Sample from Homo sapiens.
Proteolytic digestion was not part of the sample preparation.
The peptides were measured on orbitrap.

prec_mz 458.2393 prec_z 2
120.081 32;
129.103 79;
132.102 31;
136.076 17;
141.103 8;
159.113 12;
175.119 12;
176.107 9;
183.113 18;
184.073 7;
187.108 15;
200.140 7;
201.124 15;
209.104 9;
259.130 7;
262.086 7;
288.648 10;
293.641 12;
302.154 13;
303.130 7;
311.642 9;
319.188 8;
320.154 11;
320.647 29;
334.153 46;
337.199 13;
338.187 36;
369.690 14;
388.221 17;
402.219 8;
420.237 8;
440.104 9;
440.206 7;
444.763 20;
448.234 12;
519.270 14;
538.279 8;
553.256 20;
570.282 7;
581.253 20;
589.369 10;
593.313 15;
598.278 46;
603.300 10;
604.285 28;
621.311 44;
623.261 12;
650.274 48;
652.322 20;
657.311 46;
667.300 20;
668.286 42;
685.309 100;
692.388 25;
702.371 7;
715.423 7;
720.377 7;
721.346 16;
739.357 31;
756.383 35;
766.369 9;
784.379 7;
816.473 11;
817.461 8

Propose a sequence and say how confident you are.
1. KAHM[Oxidation]NSVL 99%

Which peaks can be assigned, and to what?
132.102 → y1
200.140 → b2
337.199 → b3
598.278 → b5
685.309 → b6
784.379 → b7
183.113 → b2-NH3
319.188 → b3-H2O
420.237 → b4-CH4SO
581.253 → b5-NH3
621.311 → b6-CH4SO
667.300 → b6-H2O
668.286 → b6-NH3
334.153 → b6-H2O^2
720.377 → b7-CH4SO
766.369 → b7-H2O
570.282 → a5
657.311 → a6
756.383 → a7

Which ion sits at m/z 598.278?
Ion b5 is the peak at m/z 598.278: the first 5 residues (KAHMN), charge 1+.

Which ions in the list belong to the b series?
b2, b3, b5, b6 and b7.

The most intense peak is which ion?
You are looking at b6 at m/z 685.309, which corresponds to the first 6 residues (KAHMNS), charge 1+.